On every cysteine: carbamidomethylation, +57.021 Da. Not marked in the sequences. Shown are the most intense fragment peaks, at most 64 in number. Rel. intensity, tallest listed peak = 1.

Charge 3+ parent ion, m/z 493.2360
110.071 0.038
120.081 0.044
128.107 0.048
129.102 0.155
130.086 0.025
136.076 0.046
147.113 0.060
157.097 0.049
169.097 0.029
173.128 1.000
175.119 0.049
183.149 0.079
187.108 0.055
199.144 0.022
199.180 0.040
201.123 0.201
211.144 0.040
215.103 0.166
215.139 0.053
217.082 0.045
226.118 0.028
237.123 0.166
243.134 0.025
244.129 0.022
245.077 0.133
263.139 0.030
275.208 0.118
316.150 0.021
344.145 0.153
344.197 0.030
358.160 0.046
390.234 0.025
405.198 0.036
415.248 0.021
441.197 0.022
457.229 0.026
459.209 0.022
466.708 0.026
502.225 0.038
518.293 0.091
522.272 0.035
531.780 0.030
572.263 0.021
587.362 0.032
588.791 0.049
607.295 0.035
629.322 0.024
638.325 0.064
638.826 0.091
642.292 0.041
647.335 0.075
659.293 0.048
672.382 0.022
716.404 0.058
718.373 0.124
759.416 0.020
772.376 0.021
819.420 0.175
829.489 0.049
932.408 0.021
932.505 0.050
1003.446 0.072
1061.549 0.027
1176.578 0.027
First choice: TYPLACLSMHER
Chance of being right: 99%
Mods: only the fixed ones | Molecular formula: C63H100N18O19S2 | Calculated mass: 1476.6854 Da | Error: +0.6 ppm | Backbone bonds with an ion: 7 of 11 | Protein match: Manganese superoxide dismutase (A0A0F7SM69) | Residues: 262-273 | Protein's organism: Phaffia rhodozyma | Measured neutral mass: 1476.686 Da | Residues the ladder does not order: T1-Y2, P3-L4, M9-E11
Fragment matches: a2 = 237.123, y8 = 1003.446, y1 = 175.119, y5 = 659.293, immonium Y = 136.076, y8^2 = 502.225, immonium H = 110.071, y10^3 = 405.198, y10^2 = 607.295, y7^2 = 466.708, y4 = 572.263, y7 = 932.408, y6 = 772.376
Looks chimeric with: SIVDELTAEGADKK (3+), giving y1 = 147.113, b2 = 201.123, y2 = 275.208, y3 = 390.234, y5 = 518.293, y6 = 647.335, y7 = 718.373, y8 = 819.420, y9 = 932.505, y10 = 1061.549, y11 = 1176.578

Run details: The sample analysed here came from Phaffia rhodozyma. Sample conditions: strain: CBS 6938; genotype: wild type; material: cells; time: 12 h culture; extract: K-ε-GG ubiquitin remnant peptide enrichment. Proteins were subjected to digestion with trypsin. How were the spectra acquired? On Q Exactive HF-X, using HCD.